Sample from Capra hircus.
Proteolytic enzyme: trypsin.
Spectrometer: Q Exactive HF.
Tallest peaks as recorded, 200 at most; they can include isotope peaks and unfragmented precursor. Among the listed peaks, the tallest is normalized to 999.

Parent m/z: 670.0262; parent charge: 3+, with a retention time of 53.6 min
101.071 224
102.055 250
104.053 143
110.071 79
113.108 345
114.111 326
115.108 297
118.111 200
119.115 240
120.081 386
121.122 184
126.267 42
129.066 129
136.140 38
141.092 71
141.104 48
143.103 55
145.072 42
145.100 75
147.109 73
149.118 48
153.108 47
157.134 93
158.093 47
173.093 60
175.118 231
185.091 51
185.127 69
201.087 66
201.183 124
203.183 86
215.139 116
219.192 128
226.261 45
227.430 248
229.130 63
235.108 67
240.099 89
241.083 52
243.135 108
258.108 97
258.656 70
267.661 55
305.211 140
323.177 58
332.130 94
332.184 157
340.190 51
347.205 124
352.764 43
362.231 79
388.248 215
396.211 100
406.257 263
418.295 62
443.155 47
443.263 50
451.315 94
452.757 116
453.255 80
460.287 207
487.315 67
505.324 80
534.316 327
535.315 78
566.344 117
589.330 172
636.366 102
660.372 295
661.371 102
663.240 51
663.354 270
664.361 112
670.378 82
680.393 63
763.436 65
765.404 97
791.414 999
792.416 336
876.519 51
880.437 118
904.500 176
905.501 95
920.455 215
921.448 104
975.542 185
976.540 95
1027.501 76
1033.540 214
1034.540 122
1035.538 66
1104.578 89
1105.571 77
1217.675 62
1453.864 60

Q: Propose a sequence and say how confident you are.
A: (itraq8)-TQEQLALEMAELTAR (near certain)

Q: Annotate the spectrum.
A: 175.118 y1 +R | 347.205 y3 +TA | 460.287 y4 +L | 589.330 y5 +E | 660.372 y6 +A | 396.211 y7 2+ +M | 920.455 y8 +E | 1033.540 y9 +L | 1104.578 y10 +A | 406.257 b1 +(itraq8)-T | 534.316 b2 +Q | 663.354 b3 +E | 791.414 b4 +Q | 904.500 b5 +L | 975.542 b6 +A | 1217.675 b8 +LE | 158.093 y1-NH3 | 229.130 y2-NH3 | 443.263 y4-NH3 | 157.134 int(LA-CO) | 173.093 int(TA) | 185.127 int(LA) | 201.087 int(AE) | 215.139 int(LT) | 240.099 int(QE-H2O) | 243.135 int(LE) | 258.108 int(QE) | 101.071 immonium Q | 102.055 immonium E | 104.053 immonium M | 305.211 tag ion | 113.108 reporter ion | 114.111 reporter ion | 115.108 reporter ion | 118.111 reporter ion | 119.115 reporter ion | 121.122 reporter ion | 535.315 b2 iso1 | 661.371 y6 iso1 | 664.361 b3 iso1 | 792.416 b4 iso1 | 905.501 b5 iso1 | 976.540 b6 iso1 | 1034.540 y9 iso1 | 1035.538 y9 iso2